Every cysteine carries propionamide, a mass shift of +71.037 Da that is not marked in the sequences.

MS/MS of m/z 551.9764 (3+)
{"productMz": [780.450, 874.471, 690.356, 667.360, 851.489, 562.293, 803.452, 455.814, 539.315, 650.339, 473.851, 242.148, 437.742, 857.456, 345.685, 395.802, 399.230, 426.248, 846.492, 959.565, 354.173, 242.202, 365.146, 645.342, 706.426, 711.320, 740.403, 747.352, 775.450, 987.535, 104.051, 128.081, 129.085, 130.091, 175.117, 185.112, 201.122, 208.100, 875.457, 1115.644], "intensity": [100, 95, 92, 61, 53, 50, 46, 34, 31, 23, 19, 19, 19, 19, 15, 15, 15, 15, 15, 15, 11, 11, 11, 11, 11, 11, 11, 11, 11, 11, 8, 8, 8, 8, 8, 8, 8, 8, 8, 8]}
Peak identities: y6 at 780.450 | b7 at 874.471 | b5 at 690.356 | y5 at 667.360 | y7 at 851.489 | b4 at 562.293 | b6 at 803.452 | y4 at 539.315 | y5-NH3 at 650.339 | internal QL at 242.148 | b7++ at 437.742 | b7-NH3 at 857.456 | b5++ at 345.685 | b3 at 399.230 | y7++ at 426.248 | a2 at 242.202 | b12++ at 740.403 | a6 at 775.450 | y1 at 175.117
Likeliest peptide: RLEYQLALQNLHR
Probability: 0.99
Other candidates: none
Mods: none; Matched intensity: 74%; Cleavages seen: 8 of 12; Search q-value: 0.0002; Source protein: ATP synthase subunit b (atp5pb, A0A8C4I1W6); Residues: 192-204; Taxon: Dicentrarchus labrax; Observed mass: 1652.907 Da

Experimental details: Organism(s): Dicentrarchus labrax. Recorded for this sample: run type: pooled QC. The peptides come from proteins digested with trypsin. Source instrument: TripleTOF 5600.